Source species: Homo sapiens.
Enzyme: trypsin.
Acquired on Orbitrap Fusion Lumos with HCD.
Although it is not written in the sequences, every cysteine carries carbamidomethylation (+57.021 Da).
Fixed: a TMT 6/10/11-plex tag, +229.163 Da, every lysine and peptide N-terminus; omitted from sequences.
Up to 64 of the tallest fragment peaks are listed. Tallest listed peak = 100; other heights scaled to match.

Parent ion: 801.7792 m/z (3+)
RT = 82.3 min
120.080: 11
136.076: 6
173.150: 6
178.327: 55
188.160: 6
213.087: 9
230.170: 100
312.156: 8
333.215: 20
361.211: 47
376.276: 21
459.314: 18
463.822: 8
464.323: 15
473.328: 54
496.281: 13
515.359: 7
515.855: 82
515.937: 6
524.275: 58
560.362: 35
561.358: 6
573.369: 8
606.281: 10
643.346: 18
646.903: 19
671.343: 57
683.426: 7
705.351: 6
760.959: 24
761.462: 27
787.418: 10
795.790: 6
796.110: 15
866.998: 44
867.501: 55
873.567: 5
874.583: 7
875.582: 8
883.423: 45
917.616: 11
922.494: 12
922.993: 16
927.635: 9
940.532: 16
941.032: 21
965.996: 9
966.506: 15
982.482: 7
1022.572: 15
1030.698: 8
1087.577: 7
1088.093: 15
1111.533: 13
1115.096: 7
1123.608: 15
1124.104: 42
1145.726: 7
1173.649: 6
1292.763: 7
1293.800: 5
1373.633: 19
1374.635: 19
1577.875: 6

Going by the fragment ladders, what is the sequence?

The precursor is at m/z 801.7792, its charge is 3+, and its neutral mass is 2402.316 Da.

The y-ion series, read from the C-terminus, with a start of 19.018 (water plus a proton):
y1 376.276: +357.258 = K(+229.16)
y2 473.328: +97.052 = P
y3 560.362: +87.034 = S
y4 917.616: +357.254 = K(+229.16)
y5 1030.698: +113.082 = L/I
y6 1145.726: +115.028 = D
Remainder from the last y ion to MH+: 1257.60 = a stretch of undetermined residues

In the b series, reading runs from the N-terminus and begins at a proton (1.007):
b1 361.211: +360.204 = M with the terminal +229.16
b2 524.275: +163.064 = Y
b3 671.343: +147.068 = F
b5 883.423: +212.080 = a gap that may be D + P (this step gives no order)
b6 982.482: +99.059 = V
b7 1111.533: +129.051 = E
b9 1373.633: +262.100 = a gap that may be D + F, or M + M (this step gives no order)

b 1111.533 plus y 1145.726 differs from the neutral mass plus two protons by 147.07 = F

So far the sequence reads MYF<212.080>VEFDLKSPK, with masses in place of the unread parts. Mass does not tell L from I, so L stands for either.

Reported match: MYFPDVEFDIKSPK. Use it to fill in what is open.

- PD: calculated 212.080, observed 212.080
Its calculated mass is 2402.316 Da, and the precursor gives 2402.316.

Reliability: 99%
Peaks accounted for: y1 = 376.276, y2 = 473.328, y3 = 560.362, y4 = 917.616, y4²⁺ = 459.314, y5 = 1030.698, y5²⁺ = 515.855, y6 = 1145.726, y6²⁺ = 573.369, y7²⁺ = 646.903, y9²⁺ = 760.959, y11²⁺ = 866.998, y12²⁺ = 940.532, b1 = 361.211, b2 = 524.275, b3 = 671.343, b5 = 883.423, b6 = 982.482, b7 = 1111.533, b9 = 1373.633, b11²⁺ = 922.494, b12²⁺ = 965.996, a1 = 333.215, a2 = 496.281, a3 = 643.346, precursor-NH3³⁺ = 796.110, int PD = 213.087, int PDV = 312.156, F immonium = 120.080, Y immonium = 136.076, tag ion = 230.170, y9²⁺ M+1 = 761.462, y11²⁺ M+1 = 867.501, b11²⁺ M+1 = 922.993, y12²⁺ M+1 = 941.032, b12²⁺ M+1 = 966.506, b9 M+1 = 1374.635